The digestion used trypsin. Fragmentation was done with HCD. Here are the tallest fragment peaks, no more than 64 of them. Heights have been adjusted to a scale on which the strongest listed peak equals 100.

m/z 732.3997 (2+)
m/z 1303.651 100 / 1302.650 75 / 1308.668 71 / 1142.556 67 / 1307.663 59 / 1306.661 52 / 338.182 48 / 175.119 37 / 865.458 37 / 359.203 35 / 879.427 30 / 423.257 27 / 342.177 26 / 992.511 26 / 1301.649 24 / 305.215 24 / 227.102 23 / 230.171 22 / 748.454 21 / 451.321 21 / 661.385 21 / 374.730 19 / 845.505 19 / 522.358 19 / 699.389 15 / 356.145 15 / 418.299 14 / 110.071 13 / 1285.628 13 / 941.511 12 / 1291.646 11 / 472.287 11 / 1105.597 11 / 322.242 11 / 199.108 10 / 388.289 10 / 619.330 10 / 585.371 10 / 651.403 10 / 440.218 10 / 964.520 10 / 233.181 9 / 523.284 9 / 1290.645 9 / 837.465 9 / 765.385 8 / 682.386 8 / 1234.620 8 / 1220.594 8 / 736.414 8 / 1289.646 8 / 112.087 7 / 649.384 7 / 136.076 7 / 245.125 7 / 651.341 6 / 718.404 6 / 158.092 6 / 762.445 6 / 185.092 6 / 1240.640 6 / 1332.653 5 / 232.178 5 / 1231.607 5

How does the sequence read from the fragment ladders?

The neutral mass calculated from the precursor m/z 732.3997 and charge 2+ is 1462.785 Da.

y-ion ladder, read starting at the C-terminus, from H2O plus a proton (19.018):
y1 175.119: +156.101 = R
y3 359.203: +184.084 = a gap that fits P + S (order open)
y4 472.287: +113.084 = L/I
y5 585.371: +113.084 = L/I
y? 941.511: +356.140 = an unresolved gap
Going from the last y ion to the whole peptide (MH+): 522.28 = a gap that fits A + M(+15.99), or M + S, after taking off the terminal +304.21 (order open)

b-ion series, N-terminus onward, starting at 1.007 (a proton):
b? 523.284: +522.277 = a gap that fits A + M(+15.99), or M + S, after taking off the terminal +304.21 (order open)
b? 651.341: +128.057 = Q
b? 765.385: +114.044 = N
b? 879.427: +114.042 = N
b? 992.511: +113.084 = L/I
b? 1105.597: +113.086 = L/I
From the last b ion to the whole peptide (MH+, less water): 340.18 = an unresolved gap

These steps get as far as <522.277>QNNLL<184.084>R, leaving the gaps open. Any L could be I.

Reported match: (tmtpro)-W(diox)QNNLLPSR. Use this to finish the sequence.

(tmtpro)-W(diox) weighs 522.276, for the gap of 522.277.
PS weighs 184.085, for the gap of 184.084.
The peptide's calculated mass is 1462.785 Da.

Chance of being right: 90%
Fragment assignments: 175.119 [y(1)] | 359.203 [y(3)] | 879.427 [b(4)] | 342.177 [y(3)-NH3] | 992.511 [b(5)] | 305.215 [intact tag] | 941.511 [y(8)] | 472.287 [y(4)] | 1105.597 [b(6)] | 585.371 [y(5)] | 964.520 [a(5)] | 523.284 [b(1)] | 765.385 [b(3)] | 682.386 [y(6)-NH3] | 112.087 [imm(R-NH3)] | 245.125 [y(2)-NH3] | 651.341 [b(2)] | 158.092 [y(1)-NH3]